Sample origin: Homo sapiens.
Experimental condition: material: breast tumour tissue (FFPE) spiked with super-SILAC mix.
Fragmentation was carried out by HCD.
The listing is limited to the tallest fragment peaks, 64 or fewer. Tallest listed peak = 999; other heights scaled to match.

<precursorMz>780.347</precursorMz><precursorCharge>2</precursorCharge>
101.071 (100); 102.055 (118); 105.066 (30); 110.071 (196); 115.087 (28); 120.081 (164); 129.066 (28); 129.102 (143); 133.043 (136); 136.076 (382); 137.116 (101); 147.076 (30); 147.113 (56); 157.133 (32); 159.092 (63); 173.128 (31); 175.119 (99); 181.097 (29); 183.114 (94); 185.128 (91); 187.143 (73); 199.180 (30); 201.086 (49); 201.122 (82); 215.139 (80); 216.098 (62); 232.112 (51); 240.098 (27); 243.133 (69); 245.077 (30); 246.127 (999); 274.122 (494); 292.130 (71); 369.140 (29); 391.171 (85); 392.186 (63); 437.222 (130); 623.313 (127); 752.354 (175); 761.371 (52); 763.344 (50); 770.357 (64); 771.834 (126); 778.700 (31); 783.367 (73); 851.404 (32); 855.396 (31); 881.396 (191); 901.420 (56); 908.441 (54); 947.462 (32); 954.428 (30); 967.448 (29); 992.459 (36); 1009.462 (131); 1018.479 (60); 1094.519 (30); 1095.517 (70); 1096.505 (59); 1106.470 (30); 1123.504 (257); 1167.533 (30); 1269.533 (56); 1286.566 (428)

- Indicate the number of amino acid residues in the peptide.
  12 residues in total.

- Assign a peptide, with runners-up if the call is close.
  C[+57.0215]IYNQEESVRFD - 0.99

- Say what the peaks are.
  m/z 437.22: y3
m/z 623.31: y5
m/z 752.35: y6
m/z 881.40: y7
m/z 1009.46: y8
m/z 1123.50: y9
m/z 1286.57: y10
m/z 274.12: b2
m/z 1106.47: y9-NH3
m/z 1269.53: y10-NH3
m/z 133.04: a1
m/z 246.13: a2
m/z 771.83: prec-NH3 2+
m/z 101.07: Q immonium
m/z 102.06: E immonium
m/z 120.08: F immonium
m/z 136.08: Y immonium

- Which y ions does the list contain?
  y3, y5, y6, y7, y8, y9 and y10.

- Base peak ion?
  The peak at m/z 246.127 belongs to a2, i.e. the first 2 residues (CI), charge 1+, minus CO.